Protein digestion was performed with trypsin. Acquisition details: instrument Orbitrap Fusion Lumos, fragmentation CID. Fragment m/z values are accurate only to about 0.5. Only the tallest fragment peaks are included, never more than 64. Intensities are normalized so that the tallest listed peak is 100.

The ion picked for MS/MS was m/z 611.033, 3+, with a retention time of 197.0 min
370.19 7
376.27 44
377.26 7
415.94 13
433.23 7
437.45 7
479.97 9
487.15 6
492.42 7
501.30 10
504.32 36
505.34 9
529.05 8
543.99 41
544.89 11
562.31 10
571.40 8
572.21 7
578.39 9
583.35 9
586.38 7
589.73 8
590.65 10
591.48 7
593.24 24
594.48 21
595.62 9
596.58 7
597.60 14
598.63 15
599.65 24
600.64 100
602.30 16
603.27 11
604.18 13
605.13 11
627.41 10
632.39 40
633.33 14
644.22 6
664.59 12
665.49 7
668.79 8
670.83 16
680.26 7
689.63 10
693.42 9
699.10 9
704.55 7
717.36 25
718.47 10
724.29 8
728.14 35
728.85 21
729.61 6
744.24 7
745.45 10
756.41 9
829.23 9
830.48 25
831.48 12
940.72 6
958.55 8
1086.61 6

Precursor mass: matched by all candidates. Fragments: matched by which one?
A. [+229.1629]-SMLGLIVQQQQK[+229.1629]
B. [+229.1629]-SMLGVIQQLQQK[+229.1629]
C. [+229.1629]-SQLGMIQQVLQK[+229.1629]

Candidate B. Per candidate, the matched b and y ions number 3 for A, 10 for B and 3 for C.

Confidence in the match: firm, 99%
Peak identities: 600.64 [b9++] | 376.27 [y1] | 543.99 [b8++] | 632.39 [y3] | 504.32 [y2] | 728.14 [b11++] | 830.48 [b6] | 717.36 [b5] | 633.33 [y3 iso1] | 415.94 [b6++] | 664.59 [b10++] | 831.48 [b6 iso1] | 745.45 [y4] | 501.30 [y6++] | 718.47 [b5 iso1] | 479.97 [b7++] | 505.34 [y2 iso1] | 958.55 [b7] | 377.26 [y1 iso1] | 437.45 [y5++] | 1086.61 [b8]